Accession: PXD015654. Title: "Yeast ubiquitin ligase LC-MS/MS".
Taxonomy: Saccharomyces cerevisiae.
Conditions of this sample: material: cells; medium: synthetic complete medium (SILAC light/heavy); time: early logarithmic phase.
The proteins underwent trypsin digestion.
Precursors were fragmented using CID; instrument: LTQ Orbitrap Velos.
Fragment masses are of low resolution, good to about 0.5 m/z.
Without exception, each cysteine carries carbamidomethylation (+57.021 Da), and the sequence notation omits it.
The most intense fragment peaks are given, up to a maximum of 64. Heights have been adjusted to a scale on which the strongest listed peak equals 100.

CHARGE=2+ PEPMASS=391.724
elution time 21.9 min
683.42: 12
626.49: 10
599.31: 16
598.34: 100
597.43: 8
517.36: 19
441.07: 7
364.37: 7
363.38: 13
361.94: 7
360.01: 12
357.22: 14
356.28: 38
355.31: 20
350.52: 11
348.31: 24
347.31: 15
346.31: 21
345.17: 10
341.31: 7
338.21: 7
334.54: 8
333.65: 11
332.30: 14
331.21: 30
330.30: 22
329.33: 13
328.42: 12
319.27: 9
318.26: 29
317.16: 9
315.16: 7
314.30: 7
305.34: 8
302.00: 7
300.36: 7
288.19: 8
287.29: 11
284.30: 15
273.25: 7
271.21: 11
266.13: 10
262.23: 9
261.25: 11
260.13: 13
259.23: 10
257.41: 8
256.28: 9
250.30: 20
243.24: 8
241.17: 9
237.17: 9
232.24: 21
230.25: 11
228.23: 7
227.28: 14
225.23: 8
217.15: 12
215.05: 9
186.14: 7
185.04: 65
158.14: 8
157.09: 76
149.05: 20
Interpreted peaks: 185.04 -> y1 | 284.30 -> y2 | 626.49 -> y5 | 683.42 -> y6 | 157.09 -> b2 | 271.21 -> b3 | 598.34 -> b6 | 243.24 -> a3 | 599.31 -> b6 isotope
Proposed sequence: VGNDIVR(+10) [uncertain]; or VGNDLVR(+10) [uncertain]
The I/L forms fit the peaks equally well.
Neutral mass: 781.433 Da